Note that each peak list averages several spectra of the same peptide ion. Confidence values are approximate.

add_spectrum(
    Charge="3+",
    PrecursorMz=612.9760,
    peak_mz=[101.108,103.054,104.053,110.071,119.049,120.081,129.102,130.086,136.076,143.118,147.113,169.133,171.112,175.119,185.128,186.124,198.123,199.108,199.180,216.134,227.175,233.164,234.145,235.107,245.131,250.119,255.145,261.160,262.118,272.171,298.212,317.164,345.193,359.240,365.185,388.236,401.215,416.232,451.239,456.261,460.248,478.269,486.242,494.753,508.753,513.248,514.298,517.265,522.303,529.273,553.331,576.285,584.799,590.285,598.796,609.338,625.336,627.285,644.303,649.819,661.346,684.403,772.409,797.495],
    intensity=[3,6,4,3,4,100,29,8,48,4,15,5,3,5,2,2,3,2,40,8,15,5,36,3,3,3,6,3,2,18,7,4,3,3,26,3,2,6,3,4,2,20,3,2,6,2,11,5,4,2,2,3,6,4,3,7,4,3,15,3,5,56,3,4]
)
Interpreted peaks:
147.113,y1
234.145,y2
186.124,b2
317.164,b3
416.232,b4
772.409,b7
460.248,b8++
517.265,b9++
598.796,b10++
129.102,y1-H2O
130.086,y1-NH3
216.134,y2-H2O
513.248,b5-NH3
627.285,b6-NH3
451.239,b8-H2O++
508.753,b9-NH3++
590.285,b10-NH3++
101.108,a1
388.236,a4
233.164,internal FI-CO
261.160,internal FI
262.118,internal FN
456.261,internal VNNK
104.053,immonium M
120.081,immonium F
136.076,immonium Y
Sequence: KGMVNNKFNYFIM(+15.99)SK
Certainty: highly likely
Could also be: KGM(+15.99)VNNKFNYFIMSK [less likely]
The site of the modification is ambiguous.
Mods: oxidation on M13
Molecular formula: C83H129N21O22S2
Order not fixed by the main ion series: K1-G2, N5-K7, F11-M13

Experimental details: The sample was obtained from Escherichia coli. MS/MS fragmentation: HCD.